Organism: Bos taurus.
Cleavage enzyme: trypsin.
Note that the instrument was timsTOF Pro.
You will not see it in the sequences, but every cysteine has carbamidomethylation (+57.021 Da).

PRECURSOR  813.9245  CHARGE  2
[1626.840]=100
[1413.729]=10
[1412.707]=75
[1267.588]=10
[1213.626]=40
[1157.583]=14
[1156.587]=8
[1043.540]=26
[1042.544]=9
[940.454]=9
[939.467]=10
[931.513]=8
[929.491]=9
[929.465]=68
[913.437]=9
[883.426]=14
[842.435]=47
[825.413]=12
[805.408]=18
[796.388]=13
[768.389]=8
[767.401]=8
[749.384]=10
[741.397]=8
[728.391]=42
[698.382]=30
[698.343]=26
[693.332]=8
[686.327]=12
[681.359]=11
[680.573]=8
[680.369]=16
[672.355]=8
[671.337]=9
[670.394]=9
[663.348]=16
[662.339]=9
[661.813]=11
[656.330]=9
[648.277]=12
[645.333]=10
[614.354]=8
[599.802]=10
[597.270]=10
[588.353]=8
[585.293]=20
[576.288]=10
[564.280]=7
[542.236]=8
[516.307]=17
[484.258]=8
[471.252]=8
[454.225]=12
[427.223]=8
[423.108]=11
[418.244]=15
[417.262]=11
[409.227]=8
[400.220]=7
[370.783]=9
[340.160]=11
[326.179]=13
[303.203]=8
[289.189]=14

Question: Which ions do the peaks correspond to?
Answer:
289.189 y3 +AAK
516.307 y5 +VQ
728.391 y7 +PD
842.435 y8 +N
929.465 y9 +S
1042.544 y10 +L
1156.587 y11 +N
1213.626 y12 +G
671.337 y13++ +Q
1412.707 y14 +A
471.252 b5
585.293 b6 +N
698.382 b7 +L
400.220 y4-NH3
825.413 y8-NH3
662.339 y13-H2O++
698.343 y14-NH3++
454.225 b5-NH3
680.369 b7-H2O
681.359 b7-NH3
767.401 b8-H2O
768.389 b8-NH3
805.408 parent-NH3++
1626.840 parent

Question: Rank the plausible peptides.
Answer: TIAQGNLSNPDVQAAK
Est. probability: 0.99

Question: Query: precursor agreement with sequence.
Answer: The error is -1.8 ppm relative to the theoretical m/z of 813.9259.

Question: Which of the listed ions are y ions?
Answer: y3, y5, y7, y8, y9, y10, y11, y12, y13 and y14.

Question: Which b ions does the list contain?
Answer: b5, b6 and b7.

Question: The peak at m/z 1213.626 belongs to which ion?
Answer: m/z 1213.626, ion y12, the last 12 residues (GNLSNPDVQAAK), charge 1+.